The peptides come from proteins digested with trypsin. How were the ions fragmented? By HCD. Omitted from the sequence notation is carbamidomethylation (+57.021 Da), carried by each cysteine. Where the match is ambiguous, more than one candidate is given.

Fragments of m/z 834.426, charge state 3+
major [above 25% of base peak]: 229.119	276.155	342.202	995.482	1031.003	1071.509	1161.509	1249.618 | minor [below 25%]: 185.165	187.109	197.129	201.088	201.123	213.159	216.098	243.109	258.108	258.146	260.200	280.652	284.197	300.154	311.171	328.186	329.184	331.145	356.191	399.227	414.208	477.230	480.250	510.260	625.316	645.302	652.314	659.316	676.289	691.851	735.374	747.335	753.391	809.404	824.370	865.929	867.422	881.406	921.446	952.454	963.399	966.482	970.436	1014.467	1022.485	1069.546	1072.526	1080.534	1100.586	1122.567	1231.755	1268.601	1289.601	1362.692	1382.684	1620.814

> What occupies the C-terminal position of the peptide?
Lysine [K].

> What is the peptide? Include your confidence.
LDLVAMQLNTLKPTSEAGNNDEK, probability 0.99

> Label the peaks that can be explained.
y_11 at 1161.509 | b_3 at 342.202 | b_2 at 229.119 | y_19++ at 1031.003 | y_18++ at 995.482 | y_2 at 276.155 | a_2 at 201.123 | int NT at 216.098 | y_7 at 747.335 | y_12 at 1289.601 | y_20++ at 1080.534 | y_19-NH3++ at 1022.485 | int LV-CO at 185.165 | y_2-H2O at 258.146 | y_17-NH3++ at 921.446 | y_6 at 676.289 | int LV at 213.159 | y_16++ at 865.929 | int LNT at 329.184 | y_9 at 963.399 | y_12++ at 645.302 | b_7-H2O at 753.391 | int EAG at 258.108 | int LNT-H2O at 311.171 | int DLV at 328.186 | int AGN at 243.109 | int DLVA at 399.227 | int EA at 201.088 | int QLN at 356.191 | int LVA at 284.197 | int AMQ at 331.145

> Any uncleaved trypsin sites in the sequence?
Count: 0.

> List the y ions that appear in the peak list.
y2, y6, y7, y9, y11, y12, y16, y18, y19 and y20.

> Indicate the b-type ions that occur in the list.
b2 and b3.